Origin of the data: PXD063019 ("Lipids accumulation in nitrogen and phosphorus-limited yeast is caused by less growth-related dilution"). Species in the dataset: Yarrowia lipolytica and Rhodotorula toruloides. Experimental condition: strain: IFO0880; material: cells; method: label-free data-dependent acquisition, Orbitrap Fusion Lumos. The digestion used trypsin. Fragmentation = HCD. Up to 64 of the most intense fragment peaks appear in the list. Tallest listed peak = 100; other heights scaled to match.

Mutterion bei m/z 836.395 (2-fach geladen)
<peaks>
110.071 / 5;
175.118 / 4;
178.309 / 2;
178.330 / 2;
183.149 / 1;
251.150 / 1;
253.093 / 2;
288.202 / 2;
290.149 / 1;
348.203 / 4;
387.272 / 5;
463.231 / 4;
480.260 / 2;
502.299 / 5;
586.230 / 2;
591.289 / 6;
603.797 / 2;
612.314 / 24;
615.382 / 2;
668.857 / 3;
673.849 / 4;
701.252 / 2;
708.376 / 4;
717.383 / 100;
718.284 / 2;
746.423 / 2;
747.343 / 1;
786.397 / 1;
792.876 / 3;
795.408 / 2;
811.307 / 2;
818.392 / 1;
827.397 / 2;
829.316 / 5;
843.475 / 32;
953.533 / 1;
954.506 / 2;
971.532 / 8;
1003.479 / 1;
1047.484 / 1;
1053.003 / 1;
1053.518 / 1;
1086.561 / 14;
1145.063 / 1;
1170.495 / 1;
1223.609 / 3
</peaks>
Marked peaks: y12²⁺ 717.383; y7 843.475; y10²⁺ 612.314; y9 1086.561; y8 971.532; int PLHDQ 591.289; b7 829.316; y4 502.299; y3 387.272; imm(H) 110.071; int PLH 348.203; int PLHD 463.231; y12-H2O²⁺ 708.376; y1 175.118; y11²⁺ 668.857; y10 1223.609; y13²⁺ 792.876; y8-NH3 954.506; y5 615.382; b5 586.230; y2 288.202; y10-NH3²⁺ 603.797; b7-H2O 811.307; b6 701.252; int HD 253.093; p-H2O²⁺ 827.397; y6 746.423; b10 1170.495; int LH 251.150; y8-H2O 953.533
Candidates:
- SC[+47.9847]PLHDQPMLDVIR	90%
Modifications: trioxidation on C2; Chemical formula: C69H114N20O24S2; Matched intensity: 91%; Bond coverage: 13 of 13; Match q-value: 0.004; Residues the ladder does not order: none